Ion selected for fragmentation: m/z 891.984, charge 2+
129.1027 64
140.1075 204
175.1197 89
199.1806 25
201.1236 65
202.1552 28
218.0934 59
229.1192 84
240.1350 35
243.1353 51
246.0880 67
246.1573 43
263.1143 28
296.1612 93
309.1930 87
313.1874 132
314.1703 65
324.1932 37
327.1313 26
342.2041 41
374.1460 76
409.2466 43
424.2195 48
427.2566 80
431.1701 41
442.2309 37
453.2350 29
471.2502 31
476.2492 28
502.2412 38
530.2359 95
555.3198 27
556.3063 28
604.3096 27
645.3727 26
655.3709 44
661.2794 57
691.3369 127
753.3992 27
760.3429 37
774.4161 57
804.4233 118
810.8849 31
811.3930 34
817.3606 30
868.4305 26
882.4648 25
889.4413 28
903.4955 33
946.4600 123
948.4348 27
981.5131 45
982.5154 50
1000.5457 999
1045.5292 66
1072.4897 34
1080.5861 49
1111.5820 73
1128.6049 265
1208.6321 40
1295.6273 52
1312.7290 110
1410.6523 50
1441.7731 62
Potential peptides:
1. EVLEK(+56.03)QPVLSQTEAR (0.90)
Mods: propionylation on K5
Molecular formula: C77H131N21O27
Intensity explained: 61%
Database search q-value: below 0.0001
Protein: Proteasome subunit beta type-4 (PSMB4, P28070)
Protein positions: 197-211
Species: Homo sapiens
Observed mass: 1781.953 Da
Interpreted peaks: y1 175.1197, y2 246.1573, y4 476.2492, y5 604.3096, y6 691.3369, y7 804.4233, y8 903.4955, y9 1000.5457, y10 1128.6049, y11 1312.7290, y12 1441.7731, b2 229.1192, b3 342.2041, b4 471.2502, b5 655.3709, y10-NH3 1111.5820, b3-H2O 324.1932, b4-H2O 453.2350, a2 201.1236, int(LE) 243.1353, int(EK(+56.03)-H2O) 296.1612, int(K(+56.03)Q) 313.1874, int(EK(+56.03)) 314.1703, int(LEK(+56.03)-H2O) 409.2466, int(EK(+56.03)Q-H2O) 424.2195, int(LEK(+56.03)) 427.2566, int(EK(+56.03)Q) 442.2309, int(LEK(+56.03)Q) 555.3198

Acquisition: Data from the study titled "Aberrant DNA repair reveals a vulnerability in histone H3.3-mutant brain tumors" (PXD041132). Organism: Homo sapiens. Recorded for this sample: strain: U2OS; material: cells (histone gel bands from total extract). Digestion protease: trypsin. Mass spectrometer Q Exactive HF, fragmentation HCD.